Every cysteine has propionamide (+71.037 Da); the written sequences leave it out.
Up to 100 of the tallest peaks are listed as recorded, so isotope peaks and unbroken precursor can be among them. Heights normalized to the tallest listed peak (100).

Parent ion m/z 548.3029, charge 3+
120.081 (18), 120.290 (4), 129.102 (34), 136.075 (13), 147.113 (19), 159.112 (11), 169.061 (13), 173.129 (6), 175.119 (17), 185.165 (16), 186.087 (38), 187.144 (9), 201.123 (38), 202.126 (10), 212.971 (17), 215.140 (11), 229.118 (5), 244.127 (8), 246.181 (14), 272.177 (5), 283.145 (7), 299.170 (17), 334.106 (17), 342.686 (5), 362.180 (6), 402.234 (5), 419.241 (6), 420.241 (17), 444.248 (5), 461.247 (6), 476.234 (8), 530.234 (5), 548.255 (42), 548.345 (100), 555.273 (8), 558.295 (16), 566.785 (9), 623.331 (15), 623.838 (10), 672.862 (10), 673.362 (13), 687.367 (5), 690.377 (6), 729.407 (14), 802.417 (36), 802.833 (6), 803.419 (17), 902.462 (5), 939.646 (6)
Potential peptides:
#1 GQLVLSDKPFPGASAR (confidence 99%)
Monoisotopic mass: 1641.8839 Da
Precursor mass error: +1.8 ppm
Explained intensity: 43%
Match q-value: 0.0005
Protein match: m7GpppN-mRNA hydrolase NUDT17 (NUDT17, A4FUG7)
Taxon: Bos taurus
Measured neutral mass: 1641.887 Da
Annotated peaks:
120.081 → F immonium
169.061 → b_2-NH3
173.129 → int LS-CO
175.119 → y_1
186.087 → b_2
201.123 → int LS
202.126 → int LS 13C
244.127 → int DK
299.170 → b_3
461.247 → y_5
558.295 → y_6
566.785 → y_11^2+
623.331 → y_12^2+
623.838 → y_12^2+ 13C
672.862 → y_13^2+
673.362 → y_13^2+ 13C
729.407 → y_14^2+
802.417 → y_8
803.419 → y_8 13C

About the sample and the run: Organism(s): Bos taurus. Conditions of this sample: strain: German Holstein; material: kidney cortex and medulla; medium: total mixed ration, 15% crude protein. Protein digestion was performed with trypsin. These spectra were measured on Q Exactive HF.